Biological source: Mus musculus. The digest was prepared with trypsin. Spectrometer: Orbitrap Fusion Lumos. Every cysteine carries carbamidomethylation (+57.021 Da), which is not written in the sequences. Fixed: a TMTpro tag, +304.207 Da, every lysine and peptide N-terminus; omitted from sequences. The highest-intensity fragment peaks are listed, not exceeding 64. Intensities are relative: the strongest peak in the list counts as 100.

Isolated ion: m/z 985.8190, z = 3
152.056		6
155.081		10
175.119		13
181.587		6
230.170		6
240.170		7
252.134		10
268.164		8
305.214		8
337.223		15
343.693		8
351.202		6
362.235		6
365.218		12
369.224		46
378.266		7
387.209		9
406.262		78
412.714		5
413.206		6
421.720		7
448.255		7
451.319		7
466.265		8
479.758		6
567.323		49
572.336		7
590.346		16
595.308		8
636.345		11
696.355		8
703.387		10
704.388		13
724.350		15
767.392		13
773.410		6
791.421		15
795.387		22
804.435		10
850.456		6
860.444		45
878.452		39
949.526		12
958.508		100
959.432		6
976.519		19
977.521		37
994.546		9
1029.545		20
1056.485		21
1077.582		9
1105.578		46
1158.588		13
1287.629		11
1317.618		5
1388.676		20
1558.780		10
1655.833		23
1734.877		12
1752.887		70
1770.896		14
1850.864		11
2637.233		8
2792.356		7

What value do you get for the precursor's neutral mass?
Multiplying (m/z − 1.00728) by 3 gives a neutral mass of 2954.435 Da.

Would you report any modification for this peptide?
The answer is yes: phosphorylation on S21.

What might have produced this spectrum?
1. TPSNSSVQPPGLTEEAPGPAS(+79.97)PTPPR (98%)

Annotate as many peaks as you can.
155.081 -> internal PG, 175.119 -> y1, 252.134 -> internal PPG, 268.164 -> internal PGL, 305.214 -> tag ion, 365.218 -> internal PPGL, 369.224 -> y3, 378.266 -> a1, 406.262 -> b1, 466.265 -> internal PPGLT, 479.758 -> y10-H3PO4++, 567.323 -> y5, 572.336 -> b3-H2O, 590.346 -> b3, 595.308 -> internal PPGLTE, 636.345 -> y6-H3PO4, 704.388 -> b4, 773.410 -> b5-H2O, 791.421 -> b5, 804.435 -> y8-H3PO4, 850.456 -> a6, 860.444 -> b6-H2O, 878.452 -> b6, 949.526 -> a7, 958.508 -> y10-H3PO4, 959.432 -> y9, 977.521 -> b7, 1029.545 -> y11-H3PO4, 1056.485 -> y10, 1077.582 -> a8, 1105.578 -> b8, 1158.588 -> y12-H3PO4, 1287.629 -> y13-H3PO4, 1388.676 -> y14-H3PO4, 1558.780 -> y16-H3PO4, 1655.833 -> y17-H3PO4, 1752.887 -> y18-H3PO4, 1850.864 -> y18

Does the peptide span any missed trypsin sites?
Missed sites: 0.